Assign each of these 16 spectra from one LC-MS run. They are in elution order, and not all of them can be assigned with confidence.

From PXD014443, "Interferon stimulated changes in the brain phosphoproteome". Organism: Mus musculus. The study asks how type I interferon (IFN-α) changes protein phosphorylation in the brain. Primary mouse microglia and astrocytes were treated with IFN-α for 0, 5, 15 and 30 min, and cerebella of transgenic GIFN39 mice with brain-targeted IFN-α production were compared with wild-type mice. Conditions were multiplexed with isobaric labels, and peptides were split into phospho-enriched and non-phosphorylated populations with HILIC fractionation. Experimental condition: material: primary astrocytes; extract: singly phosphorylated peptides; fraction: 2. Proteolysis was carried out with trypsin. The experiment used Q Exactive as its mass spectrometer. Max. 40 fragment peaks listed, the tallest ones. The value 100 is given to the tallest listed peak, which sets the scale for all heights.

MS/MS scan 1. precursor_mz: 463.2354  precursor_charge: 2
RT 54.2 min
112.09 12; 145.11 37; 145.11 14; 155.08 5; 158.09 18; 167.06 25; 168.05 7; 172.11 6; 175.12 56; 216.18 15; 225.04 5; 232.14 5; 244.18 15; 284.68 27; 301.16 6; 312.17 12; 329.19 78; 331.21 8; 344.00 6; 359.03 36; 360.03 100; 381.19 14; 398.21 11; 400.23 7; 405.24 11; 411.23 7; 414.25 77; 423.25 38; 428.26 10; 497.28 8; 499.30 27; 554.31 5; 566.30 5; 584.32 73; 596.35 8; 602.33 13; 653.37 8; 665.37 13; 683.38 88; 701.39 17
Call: [iTRAQ4plex]-VSVS[Phospho]PGR (prob. 98%)
Modified residues: an iTRAQ 4-plex tag on the N-terminus and phosphorylation on S4
Neutral mass: 924.456 Da
Peak labels: [(329.19, "y(3)+"), (414.25, "precursor-H3PO4++"), (584.32, "y(6)-H3PO4+"), (175.12, "y(1)+"), (145.11, "tag ion"), (499.30, "b(4)-H3PO4+"), (158.09, "y(1)-NH3+"), (216.18, "a(1)+"), (244.18, "b(1)+"), (312.17, "y(3)-NH3+"), (112.09, "imm. R-NH3"), (398.21, "y(4)-H3PO4+"), (497.28, "y(5)-H3PO4+"), (331.21, "b(2)+"), (596.35, "b(5)-H3PO4+"), (653.37, "b(6)-H3PO4+"), (155.08, "internal PG"), (232.14, "y(2)+")]

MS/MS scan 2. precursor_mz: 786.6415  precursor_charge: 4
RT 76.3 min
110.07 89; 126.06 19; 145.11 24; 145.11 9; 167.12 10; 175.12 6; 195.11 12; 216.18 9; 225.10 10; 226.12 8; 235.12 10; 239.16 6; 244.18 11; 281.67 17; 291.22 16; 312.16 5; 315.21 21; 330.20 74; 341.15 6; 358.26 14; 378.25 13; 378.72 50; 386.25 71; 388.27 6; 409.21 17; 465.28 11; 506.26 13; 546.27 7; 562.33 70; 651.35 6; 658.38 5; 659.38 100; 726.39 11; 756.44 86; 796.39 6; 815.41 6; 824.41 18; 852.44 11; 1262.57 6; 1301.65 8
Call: [iTRAQ4plex]-VAAPQDGS[Phospho]PRAPETSGPPPVDHPPPSSK[iTRAQ4plex] (prob. 80%); else [iTRAQ4plex]-VAAPQDGSPRAPETS[Phospho]GPPPVDHPPPSSK[iTRAQ4plex] (prob. 5%); else other (prob. 15%)
Neutral mass: 3142.537 Da
Peak labels, taking the likeliest candidate: [(659.38, "y(5)+"), (110.07, "imm. H"), (756.44, "y(6)+"), (330.20, "y(5)++"), (386.25, "b(3)+"), (562.33, "y(4)+"), (378.72, "y(6)++"), (145.11, "tag ion"), (315.21, "b(2)+"), (824.41, "b(16)-H3PO4++"), (281.67, "y(4)++"), (409.21, "internal PPVD"), (291.22, "y(1)+"), (358.26, "a(3)+"), (378.25, "y(2)+"), (506.26, "internal PPPVD"), (195.11, "internal PP"), (852.44, "b(8)-H3PO4+"), (726.39, "b(6)+"), (244.18, "b(1)+"), (465.28, "y(3)+"), (235.12, "internal HP"), (167.12, "internal PP-CO"), (216.18, "a(1)+"), (226.12, "internal PQ"), (546.27, "internal PPVDH"), (651.35, "y(11)++"), (341.15, "internal PQD"), (312.16, "internal PVD")]

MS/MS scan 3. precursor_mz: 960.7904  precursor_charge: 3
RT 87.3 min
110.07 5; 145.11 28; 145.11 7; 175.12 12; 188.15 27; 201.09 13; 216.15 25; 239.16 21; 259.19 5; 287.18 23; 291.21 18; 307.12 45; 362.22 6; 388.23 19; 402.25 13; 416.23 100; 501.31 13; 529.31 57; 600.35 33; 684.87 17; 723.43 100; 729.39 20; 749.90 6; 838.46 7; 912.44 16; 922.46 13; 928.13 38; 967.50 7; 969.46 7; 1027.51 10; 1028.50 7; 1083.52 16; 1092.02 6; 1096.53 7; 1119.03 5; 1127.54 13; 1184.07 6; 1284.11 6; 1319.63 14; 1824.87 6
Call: [iTRAQ4plex]-AAELAETQS[Phospho]EEEK[iTRAQ4plex]EEDFREK[iTRAQ4plex] (prob. 60%); else [iTRAQ4plex]-AAELAET[Phospho]QSEEEK[iTRAQ4plex]EEDFREK[iTRAQ4plex] (prob. 40%)
Neutral mass: 2879.349 Da
Peak labels, taking the likeliest candidate: [(723.43, "y(4)+"), (416.23, "b(3)+"), (529.31, "b(4)+"), (928.13, "precursor-H3PO4+++"), (600.35, "b(5)+"), (145.11, "tag ion"), (188.15, "a(1)+"), (216.15, "b(1)+"), (287.18, "b(2)+"), (729.39, "b(6)+"), (388.23, "a(3)+"), (291.21, "y(1)+"), (684.87, "y(8)++"), (501.31, "a(4)+"), (402.25, "y(2)-H2O+"), (201.09, "internal AE"), (1127.54, "y(16)-H3PO4++"), (1096.53, "y(7)+"), (838.46, "y(5)+"), (967.50, "y(6)+"), (362.22, "y(4)++"), (1824.87, "y(12)-H3PO4+"), (1092.02, "y(15)-H3PO4++"), (259.19, "a(2)+")]

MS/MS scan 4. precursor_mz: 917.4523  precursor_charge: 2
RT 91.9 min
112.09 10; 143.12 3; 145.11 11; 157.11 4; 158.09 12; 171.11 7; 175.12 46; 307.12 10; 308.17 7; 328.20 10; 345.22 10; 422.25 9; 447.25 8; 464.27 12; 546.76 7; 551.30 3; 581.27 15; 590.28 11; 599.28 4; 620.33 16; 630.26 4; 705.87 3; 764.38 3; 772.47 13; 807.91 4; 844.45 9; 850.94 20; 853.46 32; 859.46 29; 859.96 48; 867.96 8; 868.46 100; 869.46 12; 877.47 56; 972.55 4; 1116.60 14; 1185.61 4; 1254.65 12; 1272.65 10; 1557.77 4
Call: [iTRAQ4plex]-YRSS[Phospho]GSAEQSLVGLR (prob. 95%)
Modified residues: an iTRAQ 4-plex tag on the N-terminus and phosphorylation on S4
Neutral mass: 1832.890 Da
Peak labels: [(868.46, "precursor-H3PO4++"), (175.12, "y(1)+"), (620.33, "b(4)-H3PO4+"), (1116.60, "y(11)+"), (772.47, "y(7)+"), (464.27, "b(2)+"), (158.09, "y(1)-NH3+"), (145.11, "tag ion"), (590.28, "b(10)-H3PO4++"), (328.20, "y(3)-NH3+"), (1272.65, "y(13)-H3PO4+"), (345.22, "y(3)+"), (112.09, "imm. R-NH3"), (447.25, "b(2)-NH3+"), (546.76, "b(9)-H3PO4++"), (171.11, "internal GL"), (308.17, "b(1)+"), (972.55, "y(9)+"), (630.26, "b(10)-H2O++"), (157.11, "y(1)-H2O+"), (143.12, "internal GL-CO"), (551.30, "b(3)+"), (764.38, "b(6)-H3PO4+")]

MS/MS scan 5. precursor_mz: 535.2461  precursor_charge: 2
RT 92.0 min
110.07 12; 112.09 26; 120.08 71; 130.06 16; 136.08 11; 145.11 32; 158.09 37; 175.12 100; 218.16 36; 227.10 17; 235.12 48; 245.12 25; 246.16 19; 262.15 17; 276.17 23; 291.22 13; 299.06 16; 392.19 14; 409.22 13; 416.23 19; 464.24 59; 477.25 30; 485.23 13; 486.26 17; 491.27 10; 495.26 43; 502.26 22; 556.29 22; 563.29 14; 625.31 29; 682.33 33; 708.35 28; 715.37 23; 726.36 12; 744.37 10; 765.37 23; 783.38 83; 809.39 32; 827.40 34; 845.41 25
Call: [iTRAQ4plex]-TTS[Phospho]FFSR (prob. 90%)
Modified residues: an iTRAQ 4-plex tag on the N-terminus and phosphorylation on S3
Neutral mass: 1068.478 Da
Peak labels: [(175.12, "y(1)+"), (120.08, "imm. F"), (158.09, "y(1)-NH3+"), (218.16, "a(1)+"), (145.11, "tag ion"), (625.31, "y(5)-H3PO4+"), (112.09, "imm. R-NH3"), (245.12, "y(2)-NH3+"), (556.29, "y(4)+"), (416.23, "b(3)-H3PO4+"), (246.16, "b(1)+"), (486.26, "precursor-H3PO4++"), (262.15, "y(2)+"), (392.19, "y(3)-NH3+"), (563.29, "b(4)-H3PO4+"), (409.22, "y(3)+"), (726.36, "y(6)-H3PO4+")]

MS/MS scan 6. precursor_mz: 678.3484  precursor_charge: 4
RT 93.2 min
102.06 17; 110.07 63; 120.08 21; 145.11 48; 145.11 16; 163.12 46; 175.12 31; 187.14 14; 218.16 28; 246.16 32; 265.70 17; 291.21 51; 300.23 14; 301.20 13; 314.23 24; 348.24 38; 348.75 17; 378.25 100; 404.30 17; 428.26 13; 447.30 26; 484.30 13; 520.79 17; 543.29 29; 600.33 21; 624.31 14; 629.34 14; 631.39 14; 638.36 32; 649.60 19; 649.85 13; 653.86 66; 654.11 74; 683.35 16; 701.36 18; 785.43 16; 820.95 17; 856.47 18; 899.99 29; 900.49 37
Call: [iTRAQ4plex]-TIS[Phospho]DGTISAAK[iTRAQ4plex]QESGK[iTRAQ4plex]MDSK[iTRAQ4plex] (prob. 90%); else [iTRAQ4plex]-TISDGT[Phospho]ISAAK[iTRAQ4plex]QESGK[iTRAQ4plex]MDSK[iTRAQ4plex] (prob. 5%)
Modified residues: an iTRAQ 4-plex tag on the N-terminus, phosphorylation on S3, an iTRAQ 4-plex tag on K11, an iTRAQ 4-plex tag on K16 and an iTRAQ 4-plex tag on K20
Neutral mass: 2709.364 Da
Peak labels, taking the likeliest candidate: [(378.25, "y(2)+"), (654.11, "precursor-H3PO4++++ isotope"), (653.86, "precursor-H3PO4++++"), (291.21, "y(1)+"), (145.11, "tag ion"), (900.49, "y(13)++ isotope"), (246.16, "b(1)+"), (899.99, "y(13)++"), (543.29, "b(4)-H3PO4+"), (218.16, "a(1)+"), (600.33, "y(13)+++"), (701.36, "b(6)-H3PO4+"), (856.47, "y(12)++"), (102.06, "imm. E"), (820.95, "y(11)++"), (520.79, "y(7)++"), (785.43, "y(10)++"), (624.31, "y(4)+"), (428.26, "b(3)-H3PO4+")]

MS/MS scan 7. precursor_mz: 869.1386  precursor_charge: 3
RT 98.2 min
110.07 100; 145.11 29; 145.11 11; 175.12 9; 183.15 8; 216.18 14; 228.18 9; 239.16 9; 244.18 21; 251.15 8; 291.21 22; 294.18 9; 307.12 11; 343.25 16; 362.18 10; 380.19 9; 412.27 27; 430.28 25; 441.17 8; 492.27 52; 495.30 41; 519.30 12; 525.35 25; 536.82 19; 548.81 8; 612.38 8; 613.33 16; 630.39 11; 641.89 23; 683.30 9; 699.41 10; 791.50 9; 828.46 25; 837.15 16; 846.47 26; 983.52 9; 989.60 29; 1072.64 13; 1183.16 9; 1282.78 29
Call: [iTRAQ4plex]-VVSISSEHLEPIT[Phospho]PTK[iTRAQ4plex]NNK[iTRAQ4plex] (prob. 99%)
Modified residues: an iTRAQ 4-plex tag on the N-terminus, phosphorylation on T13, an iTRAQ 4-plex tag on K16 and an iTRAQ 4-plex tag on K19
Neutral mass: 2604.394 Da
Peak labels: [(110.07, "imm. H"), (492.27, "b(8)++"), (495.30, "y(6)++"), (989.60, "y(6)+"), (1282.78, "y(9)-H3PO4+"), (145.11, "tag ion"), (412.27, "b(3)-H2O+"), (846.47, "b(7)+"), (525.35, "b(4)-H2O+"), (430.28, "b(3)+"), (828.46, "b(7)-H2O+"), (641.89, "y(9)-H3PO4++"), (291.21, "y(1)+"), (244.18, "b(1)+"), (536.82, "y(7)-H3PO4++"), (613.33, "b(10)++"), (343.25, "b(2)+"), (216.18, "a(1)+"), (1072.64, "y(7)-H3PO4+"), (519.30, "y(3)+"), (630.39, "b(5)+"), (699.41, "b(6)-H2O+"), (362.18, "internal EHL-H2O"), (380.19, "internal EHL"), (791.50, "y(4)+"), (548.81, "b(9)++"), (251.15, "internal HL"), (612.38, "b(5)-H2O+"), (441.17, "internal SSEH")]

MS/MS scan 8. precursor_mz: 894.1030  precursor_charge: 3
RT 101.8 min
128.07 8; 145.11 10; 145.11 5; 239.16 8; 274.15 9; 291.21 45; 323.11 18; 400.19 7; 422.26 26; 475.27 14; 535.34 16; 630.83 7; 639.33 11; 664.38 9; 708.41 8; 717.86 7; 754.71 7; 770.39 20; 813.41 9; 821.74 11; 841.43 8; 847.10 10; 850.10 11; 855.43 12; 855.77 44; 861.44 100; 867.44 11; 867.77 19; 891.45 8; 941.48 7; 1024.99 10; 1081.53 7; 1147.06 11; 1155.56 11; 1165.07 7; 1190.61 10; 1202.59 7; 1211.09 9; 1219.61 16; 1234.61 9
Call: [iTRAQ4plex]-EGS[Phospho]FRVTTATEQAEREEIMK[iTRAQ4plex] (prob. 75%); else [iTRAQ4plex]-EGSFRVT[Phospho]TATEQAEREEIMK[iTRAQ4plex] (prob. 5%); else [iTRAQ4plex]-EGSFRVTT[Phospho]ATEQAEREEIMK[iTRAQ4plex] (prob. 5%); else other (prob. 15%)
Neutral mass: 2679.287 Da
Peak labels, taking the likeliest candidate: [(861.44, "precursor-H3PO4+++"), (291.21, "y(1)+"), (422.26, "y(2)+"), (535.34, "y(3)+"), (475.27, "y(6)++"), (639.33, "y(9)++"), (145.11, "tag ion"), (664.38, "y(4)+"), (274.15, "b(1)+"), (400.19, "b(3)-H3PO4+"), (630.83, "y(9)-NH3++")]

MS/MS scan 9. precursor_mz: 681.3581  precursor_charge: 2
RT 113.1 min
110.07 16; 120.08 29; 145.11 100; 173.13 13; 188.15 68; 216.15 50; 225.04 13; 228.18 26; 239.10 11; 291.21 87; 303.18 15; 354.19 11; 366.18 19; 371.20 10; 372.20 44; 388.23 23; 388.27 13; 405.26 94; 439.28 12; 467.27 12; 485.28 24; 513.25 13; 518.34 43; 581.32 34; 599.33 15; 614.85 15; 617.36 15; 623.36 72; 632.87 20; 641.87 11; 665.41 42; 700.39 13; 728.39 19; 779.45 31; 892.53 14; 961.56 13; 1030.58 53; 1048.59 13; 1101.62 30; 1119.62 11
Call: [iTRAQ4plex]-ASS[Phospho]LNFLNK[iTRAQ4plex] (prob. 99%)
Modified residues: an iTRAQ 4-plex tag on the N-terminus, phosphorylation on S3 and an iTRAQ 4-plex tag on K9
Neutral mass: 1360.702 Da
Peak labels: [(145.11, "tag ion"), (405.26, "y(2)+"), (291.21, "y(1)+"), (188.15, "a(1)+"), (216.15, "b(1)+"), (372.20, "b(3)-H3PO4+"), (518.34, "y(3)+"), (665.41, "y(4)+"), (779.45, "y(5)+"), (120.08, "imm. F"), (485.28, "b(4)-H3PO4+"), (388.23, "y(2)-NH3+"), (599.33, "b(5)-H3PO4+"), (303.18, "b(2)+"), (892.53, "y(6)+"), (1048.59, "y(8)-H3PO4+"), (961.56, "y(7)-H3PO4+")]

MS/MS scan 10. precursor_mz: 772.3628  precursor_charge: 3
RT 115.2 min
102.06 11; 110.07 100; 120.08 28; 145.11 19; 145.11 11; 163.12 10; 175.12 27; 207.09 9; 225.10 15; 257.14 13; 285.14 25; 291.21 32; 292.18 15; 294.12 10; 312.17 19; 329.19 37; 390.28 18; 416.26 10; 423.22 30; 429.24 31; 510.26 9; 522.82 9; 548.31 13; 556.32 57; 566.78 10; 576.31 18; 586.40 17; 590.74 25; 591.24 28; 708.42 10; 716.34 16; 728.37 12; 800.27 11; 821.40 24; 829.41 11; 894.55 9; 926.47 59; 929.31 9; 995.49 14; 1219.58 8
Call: [iTRAQ4plex]-FHFPPLDSHS[Phospho]PTGDVQPGR (prob. 99%)
Modified residues: an iTRAQ 4-plex tag on the N-terminus and phosphorylation on S10
Neutral mass: 2314.067 Da
Peak labels: [(110.07, "imm. H"), (926.47, "y(9)+"), (556.32, "y(5)+"), (329.19, "y(3)+"), (429.24, "b(2)+"), (423.22, "internal PPLD"), (120.08, "imm. F"), (175.12, "y(1)+"), (285.14, "internal HF"), (821.40, "y(16)-H3PO4++"), (145.11, "tag ion"), (312.17, "y(3)-NH3+"), (576.31, "b(3)+"), (292.18, "b(1)+"), (225.10, "internal SH"), (995.49, "y(10)-H3PO4+"), (548.31, "a(3)+"), (257.14, "internal HF-CO"), (728.37, "y(7)+"), (829.41, "y(8)+"), (566.78, "y(11)-H3PO4++"), (207.09, "internal SH-H2O"), (510.26, "internal PPLDS"), (1219.58, "y(12)-H3PO4+")]

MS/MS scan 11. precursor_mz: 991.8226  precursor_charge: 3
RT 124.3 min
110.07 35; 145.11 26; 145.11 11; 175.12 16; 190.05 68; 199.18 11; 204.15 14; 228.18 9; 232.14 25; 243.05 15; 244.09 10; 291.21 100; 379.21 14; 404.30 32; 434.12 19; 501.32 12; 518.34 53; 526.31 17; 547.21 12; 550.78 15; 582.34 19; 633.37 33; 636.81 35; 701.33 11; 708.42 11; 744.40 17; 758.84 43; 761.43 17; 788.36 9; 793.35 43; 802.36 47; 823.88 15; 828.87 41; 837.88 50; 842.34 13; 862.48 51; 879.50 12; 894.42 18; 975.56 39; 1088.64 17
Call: [iTRAQ4plex]-SFPSRS[Phospho]PSQGDEDSALILTQDNLK[iTRAQ4plex] (prob. 65%); else [iTRAQ4plex]-SFPS[Phospho]RSPSQGDEDSALILTQDNLK[iTRAQ4plex] (prob. 20%); else [iTRAQ4plex]-SFPSRSPS[Phospho]QGDEDSALILTQDNLK[iTRAQ4plex] (prob. 15%)
Neutral mass: 2972.446 Da
Peak labels, taking the likeliest candidate: [(291.21, "y(1)+"), (518.34, "y(3)+"), (862.48, "y(6)+"), (837.88, "b(15)-H3PO4++"), (802.36, "b(14)-H3PO4++"), (758.84, "b(13)-H3PO4++"), (975.56, "y(7)+"), (636.81, "b(11)-H3PO4++"), (633.37, "y(4)+"), (404.30, "y(2)+"), (145.11, "tag ion"), (232.14, "b(1)+"), (894.42, "b(16)-H3PO4++"), (744.40, "y(5)-NH3+"), (761.43, "y(5)+"), (1088.64, "y(8)+"), (550.78, "b(9)-H3PO4++"), (204.15, "a(1)+"), (379.21, "b(2)+"), (842.34, "b(14)-H2O++"), (501.32, "y(3)-NH3+"), (701.33, "b(12)-H3PO4++"), (244.09, "internal QD")]

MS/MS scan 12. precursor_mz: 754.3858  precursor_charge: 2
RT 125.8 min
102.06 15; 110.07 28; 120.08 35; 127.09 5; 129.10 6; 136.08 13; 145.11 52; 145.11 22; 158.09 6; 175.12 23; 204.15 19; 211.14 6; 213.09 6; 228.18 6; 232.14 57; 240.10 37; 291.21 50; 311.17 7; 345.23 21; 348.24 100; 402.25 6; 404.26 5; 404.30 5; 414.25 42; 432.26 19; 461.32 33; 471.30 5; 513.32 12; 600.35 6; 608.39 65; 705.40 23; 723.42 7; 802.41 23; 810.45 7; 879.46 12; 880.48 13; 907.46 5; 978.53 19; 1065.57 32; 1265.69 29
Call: [iTRAQ4plex]-SLSVS[Phospho]SDFLGK[iTRAQ4plex] (prob. 95%)
Modified residues: an iTRAQ 4-plex tag on the N-terminus, phosphorylation on S5 and an iTRAQ 4-plex tag on K11
Neutral mass: 1506.757 Da
Peak labels: [(348.24, "y(2)+"), (608.39, "y(4)+"), (232.14, "b(1)+"), (145.11, "tag ion"), (291.21, "y(1)+"), (414.25, "b(3)-H2O+"), (120.08, "imm. F"), (461.32, "y(3)+"), (1065.57, "y(9)-H3PO4+"), (802.41, "b(7)-H3PO4+"), (705.40, "precursor-H3PO4++"), (345.23, "b(2)+"), (978.53, "y(8)-H3PO4+"), (432.26, "b(3)+"), (204.15, "a(1)+"), (513.32, "b(4)-H2O+"), (879.46, "y(7)-H3PO4+"), (723.42, "y(5)+"), (810.45, "y(6)+"), (600.35, "b(5)-H3PO4+"), (404.26, "a(3)+")]

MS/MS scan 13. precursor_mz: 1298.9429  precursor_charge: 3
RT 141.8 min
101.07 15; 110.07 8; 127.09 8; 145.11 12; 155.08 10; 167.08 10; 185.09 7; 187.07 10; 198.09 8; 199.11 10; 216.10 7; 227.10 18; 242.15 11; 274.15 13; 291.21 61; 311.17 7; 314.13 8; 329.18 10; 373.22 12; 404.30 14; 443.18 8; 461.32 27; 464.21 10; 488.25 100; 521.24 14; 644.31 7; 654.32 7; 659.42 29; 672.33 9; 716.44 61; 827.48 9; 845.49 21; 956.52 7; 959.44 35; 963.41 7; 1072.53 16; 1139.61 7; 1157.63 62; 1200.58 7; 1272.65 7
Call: [iTRAQ4plex]-EVDPSTGELQSLQMPESEGPS[Phospho]SLDPSQEGPTGLK[iTRAQ4plex] (prob. 30%); else [iTRAQ4plex]-EVDPSTGELQSLQMPES[Phospho]EGPSSLDPSQEGPTGLK[iTRAQ4plex] (prob. 30%); else [iTRAQ4plex]-EVDPSTGELQSLQMPESEGPSS[Phospho]LDPSQEGPTGLK[iTRAQ4plex] (prob. 25%); else [iTRAQ4plex]-EVDPSTGELQS[Phospho]LQMPESEGPSSLDPSQEGPTGLK[iTRAQ4plex] (prob. 10%)
Neutral mass: 3893.807 Da
Peak labels, taking the likeliest candidate: [(488.25, "b(3)+"), (1157.63, "y(10)+"), (291.21, "y(1)+"), (716.44, "y(6)+"), (959.44, "b(8)+"), (659.42, "y(5)+"), (461.32, "y(3)+"), (845.49, "y(7)+"), (227.10, "internal PE"), (1072.53, "b(9)+"), (101.07, "imm. Q"), (404.30, "y(2)+"), (274.15, "b(1)+"), (373.22, "b(2)+"), (145.11, "tag ion"), (242.15, "internal LQ"), (155.08, "internal GP"), (199.11, "internal PT"), (167.08, "internal PS-H2O"), (329.18, "internal LQS"), (187.07, "internal GE"), (827.48, "y(7)-H2O+"), (672.33, "b(5)+"), (314.13, "internal PES"), (198.09, "internal QS-H2O"), (443.18, "internal PESE"), (127.09, "internal GP-CO"), (654.32, "b(5)-H2O+"), (1200.58, "b(10)+"), (311.17, "internal LQS-H2O"), (185.09, "internal PS"), (1139.61, "y(10)-H2O+"), (216.10, "internal QS"), (1272.65, "y(11)+"), (956.52, "y(8)-NH3+")]

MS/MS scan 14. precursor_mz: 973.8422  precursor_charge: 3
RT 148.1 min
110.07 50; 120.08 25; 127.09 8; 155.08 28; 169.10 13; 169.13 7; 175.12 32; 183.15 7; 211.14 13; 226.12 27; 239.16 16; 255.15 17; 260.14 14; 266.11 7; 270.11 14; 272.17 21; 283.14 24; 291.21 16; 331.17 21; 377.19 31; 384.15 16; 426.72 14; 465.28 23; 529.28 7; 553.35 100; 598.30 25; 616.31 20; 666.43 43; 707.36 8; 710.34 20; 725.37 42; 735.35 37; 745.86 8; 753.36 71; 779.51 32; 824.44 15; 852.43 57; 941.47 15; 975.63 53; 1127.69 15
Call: [iTRAQ4plex]-DAPTSHVPQGPLSSSATS[Phospho]PVLLPALPR (prob. 55%); else [iTRAQ4plex]-DAPTSHVPQGPLS[Phospho]SSATSPVLLPALPR (prob. 20%); else other (prob. 25%)
Neutral mass: 2918.505 Da
Peak labels, taking the likeliest candidate: [(553.35, "y(5)+"), (753.36, "b(6)+"), (852.43, "b(7)+"), (975.63, "y(9)+"), (110.07, "imm. H"), (666.43, "y(6)+"), (725.37, "a(6)+"), (735.35, "b(6)-H2O+"), (779.51, "y(7)+"), (175.12, "y(1)+"), (377.19, "b(6)++"), (155.08, "internal GP"), (226.12, "internal PQ"), (598.30, "b(5)-H2O+"), (283.14, "internal PQG"), (331.17, "b(2)+"), (272.17, "y(2)+"), (616.31, "b(5)+"), (255.15, "y(2)-NH3+"), (824.44, "a(7)+"), (260.14, "b(1)+"), (426.72, "b(7)++"), (169.10, "internal AP"), (211.14, "internal PL"), (707.36, "b(13)-H2O++"), (127.09, "internal GP-CO"), (529.28, "b(4)+"), (183.15, "internal PL-CO")]

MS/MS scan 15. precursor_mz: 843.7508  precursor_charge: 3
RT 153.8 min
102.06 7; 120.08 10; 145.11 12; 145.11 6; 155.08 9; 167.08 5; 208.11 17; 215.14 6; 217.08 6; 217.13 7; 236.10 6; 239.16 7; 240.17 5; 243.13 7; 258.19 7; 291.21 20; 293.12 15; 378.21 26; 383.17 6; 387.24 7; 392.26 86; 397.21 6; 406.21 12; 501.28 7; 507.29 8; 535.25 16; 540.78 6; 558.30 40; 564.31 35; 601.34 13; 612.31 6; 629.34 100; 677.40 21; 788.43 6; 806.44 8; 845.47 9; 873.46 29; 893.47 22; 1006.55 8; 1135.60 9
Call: [iTRAQ4plex]-LENGAPFSS[Phospho]PGIELSELGDTK[iTRAQ4plex] (prob. 85%); else [iTRAQ4plex]-LENGAPFS[Phospho]SPGIELSELGDTK[iTRAQ4plex] (prob. 15%)
Modified residues: an iTRAQ 4-plex tag on the N-terminus, phosphorylation on S9 and an iTRAQ 4-plex tag on K21
Neutral mass: 2528.231 Da
Peak labels, taking the likeliest candidate: [(629.34, "b(5)+"), (392.26, "y(2)+"), (558.30, "b(4)+"), (564.31, "y(4)+"), (873.46, "b(7)+"), (893.47, "y(7)+"), (677.40, "y(5)+"), (291.21, "y(1)+"), (601.34, "a(5)+"), (145.11, "tag ion"), (120.08, "imm. F"), (1135.60, "y(9)+"), (155.08, "internal PG"), (845.47, "a(7)+"), (806.44, "y(6)+"), (507.29, "y(3)+"), (1006.55, "y(8)+"), (501.28, "b(3)+"), (243.13, "internal IE"), (258.19, "b(1)+"), (387.24, "b(2)+"), (102.06, "imm. E"), (217.08, "internal SE"), (612.31, "b(5)-NH3+"), (215.14, "internal IE-CO"), (397.21, "internal PGIE"), (788.43, "y(6)-H2O+")]

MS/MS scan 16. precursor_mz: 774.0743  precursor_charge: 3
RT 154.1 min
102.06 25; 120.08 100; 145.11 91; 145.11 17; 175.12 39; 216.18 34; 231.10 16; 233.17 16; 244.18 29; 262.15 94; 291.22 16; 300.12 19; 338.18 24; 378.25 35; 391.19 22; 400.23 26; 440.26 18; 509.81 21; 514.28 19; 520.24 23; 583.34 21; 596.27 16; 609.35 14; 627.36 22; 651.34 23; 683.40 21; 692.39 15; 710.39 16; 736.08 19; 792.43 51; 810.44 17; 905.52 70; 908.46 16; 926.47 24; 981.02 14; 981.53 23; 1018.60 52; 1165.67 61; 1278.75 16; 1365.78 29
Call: [iTRAQ4plex]-VSS[Phospho]GGLTESLFILK[iTRAQ4plex]EESR (prob. 50%); else [iTRAQ4plex]-VS[Phospho]SGGLTESLFILK[iTRAQ4plex]EESR (prob. 45%)
Neutral mass: 2319.201 Da
Peak labels, taking the likeliest candidate: [(120.08, "imm. F"), (262.15, "y(2)+"), (145.11, "tag ion"), (905.52, "y(6)+"), (1165.67, "y(8)+"), (1018.60, "y(7)+"), (792.43, "y(5)+"), (175.12, "y(1)+"), (216.18, "a(1)+"), (1365.78, "y(10)+"), (244.18, "b(1)+"), (400.23, "b(3)-H3PO4+"), (102.06, "imm. E"), (520.24, "y(4)+"), (627.36, "b(6)-H3PO4+"), (391.19, "y(3)+"), (583.34, "y(8)++"), (683.40, "y(10)++"), (509.81, "y(7)++"), (514.28, "b(5)-H3PO4+"), (1278.75, "y(9)+"), (231.10, "internal TE")]